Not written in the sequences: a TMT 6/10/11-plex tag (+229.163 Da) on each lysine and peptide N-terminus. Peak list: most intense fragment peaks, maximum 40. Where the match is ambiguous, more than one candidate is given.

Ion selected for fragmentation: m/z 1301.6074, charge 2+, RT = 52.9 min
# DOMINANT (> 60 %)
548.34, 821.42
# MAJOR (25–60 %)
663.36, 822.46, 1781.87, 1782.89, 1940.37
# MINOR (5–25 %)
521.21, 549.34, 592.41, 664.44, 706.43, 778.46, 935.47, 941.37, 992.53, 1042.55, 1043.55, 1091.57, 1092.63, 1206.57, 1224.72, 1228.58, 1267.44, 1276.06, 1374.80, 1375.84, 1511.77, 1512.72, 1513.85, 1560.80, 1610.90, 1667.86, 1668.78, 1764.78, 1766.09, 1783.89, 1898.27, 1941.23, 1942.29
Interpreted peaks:
521.21: b2
548.34: y3
549.34: y3 iso1
592.41: b3
663.36: y4
664.44: y4 iso1
706.43: b4
778.46: y5
821.42: b5
822.46: b5 iso1
935.47: b6
941.37: y6
992.53: b7
1042.55: y7
1043.55: y7 iso1
1091.57: b8
1092.63: b8 iso1
1206.57: b9
1228.58: y8
1511.77: y11
1560.80: b12
1610.90: y12
1667.86: y13
1668.78: y13 iso1
1764.78: y14-NH3
1781.87: y14
1782.89: y14 iso1
Proposed sequence: QYANDNGVDGE(-18.01)WTYDDATK (prob. 80%) / QYANDNGVD(-18.01)GEWTYDDATK (prob. 10%)
The doubt is over which residue is modified.
Protein's organism: Streptococcus sp.

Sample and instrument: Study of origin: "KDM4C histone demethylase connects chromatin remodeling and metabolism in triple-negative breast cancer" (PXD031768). Sampled organism(s): Homo sapiens. Conditions of this sample: extract: KDM4C chromatin immunoprecipitation (RIME). The proteins were cleaved with trypsin. Spectra were recorded on LTQ Orbitrap Velos using CID fragmentation. MS2 resolution: low (0.5 m/z tolerance).